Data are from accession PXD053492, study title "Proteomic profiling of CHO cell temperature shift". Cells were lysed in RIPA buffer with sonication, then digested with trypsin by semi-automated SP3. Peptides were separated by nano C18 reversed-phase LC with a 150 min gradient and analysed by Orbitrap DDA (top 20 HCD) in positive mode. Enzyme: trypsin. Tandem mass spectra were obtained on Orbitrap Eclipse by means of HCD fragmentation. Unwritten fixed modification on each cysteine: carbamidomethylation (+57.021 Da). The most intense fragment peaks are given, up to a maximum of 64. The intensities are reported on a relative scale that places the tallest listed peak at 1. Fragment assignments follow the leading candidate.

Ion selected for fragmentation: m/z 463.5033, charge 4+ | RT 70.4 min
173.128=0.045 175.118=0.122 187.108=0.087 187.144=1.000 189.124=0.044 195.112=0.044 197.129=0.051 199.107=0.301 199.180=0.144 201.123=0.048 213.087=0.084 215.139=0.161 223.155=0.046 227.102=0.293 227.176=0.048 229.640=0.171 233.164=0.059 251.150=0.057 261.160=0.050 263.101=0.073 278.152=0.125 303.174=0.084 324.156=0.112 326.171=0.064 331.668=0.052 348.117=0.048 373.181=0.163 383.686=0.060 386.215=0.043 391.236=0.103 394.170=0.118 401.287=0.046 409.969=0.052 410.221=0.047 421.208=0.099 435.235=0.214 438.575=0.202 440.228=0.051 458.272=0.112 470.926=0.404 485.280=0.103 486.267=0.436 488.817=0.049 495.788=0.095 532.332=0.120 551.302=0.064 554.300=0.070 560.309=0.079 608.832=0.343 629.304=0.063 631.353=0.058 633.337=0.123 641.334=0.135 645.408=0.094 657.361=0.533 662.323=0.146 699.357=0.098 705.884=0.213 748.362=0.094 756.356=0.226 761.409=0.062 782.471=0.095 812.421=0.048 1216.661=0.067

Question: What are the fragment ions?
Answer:
175.118 y1
401.287 y3
532.332 y4
645.408 y5
782.471 y6
495.788 y8++
560.309 y9++
1216.661 y10
608.832 y10++
657.361 y11++
438.575 y11+++
705.884 y12++
470.926 y12+++
409.969 y14++++
215.139 b2
551.302 y9-H2O++
761.409 y13-H2O++
197.129 b2-H2O
187.144 a2
195.112 int PP
199.107 int PE-CO
199.180 int LL-CO
223.155 int HI-CO
227.102 int PE
227.176 int LL
251.150 int HI
324.156 int PEP
421.208 int PEPP
629.304 int PPPEAH
410.221 y14++++ M+1

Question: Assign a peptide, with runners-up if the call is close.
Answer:
1) TIPEPPPEAHHIMLLR (0.99)